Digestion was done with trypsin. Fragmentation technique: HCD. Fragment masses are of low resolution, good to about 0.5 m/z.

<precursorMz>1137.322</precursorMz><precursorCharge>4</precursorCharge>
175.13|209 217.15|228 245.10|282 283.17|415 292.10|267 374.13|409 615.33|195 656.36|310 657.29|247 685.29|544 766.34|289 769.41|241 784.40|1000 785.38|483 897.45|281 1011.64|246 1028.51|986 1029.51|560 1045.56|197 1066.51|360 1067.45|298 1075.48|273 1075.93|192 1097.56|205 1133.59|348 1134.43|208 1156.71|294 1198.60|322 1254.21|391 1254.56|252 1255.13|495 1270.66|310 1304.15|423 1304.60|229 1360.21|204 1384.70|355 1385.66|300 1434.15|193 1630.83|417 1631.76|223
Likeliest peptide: LHTDAFVPGQPFELQFLVLENEYQVFVN(deam)NKPIC(cam)QFAHR, tentative, 40%; else LHTDAFVPGQPFELQFLVLENEYQ(deam)VFVNNKPIC(cam)QFAHR, speculative, 20%; else LHTDAFVPGQPFELQFLVLEN(deam)EYQVFVNNKPIC(cam)QFAHR, speculative, 15%; else LHTDAFVPGQPFELQFLVLENEYQVFVNN(deam)KPIC(cam)QFAHR, speculative, 10%
Precursor neutral mass: 4545.259 Da
Interpreted peaks (first sequence): 784.40 = b7, 1028.51 = y8, 1029.51 = y8 13C, 685.29 = b6, 1255.13 = y31^3+, 785.38 = b7 13C, 1254.21 = y20^2+, 1066.51 = b10, 1198.60 = b21^2+, 1270.66 = y10, 1385.66 = y11, 1067.45 = b10 13C, 1156.71 = y9, 766.34 = b7-H2O, 1011.64 = y16^2+ or b18-H2O^2+, 175.13 = y1, 1360.21 = y22^2+, 1434.15 = y23^2+, 1075.93 = y17^2+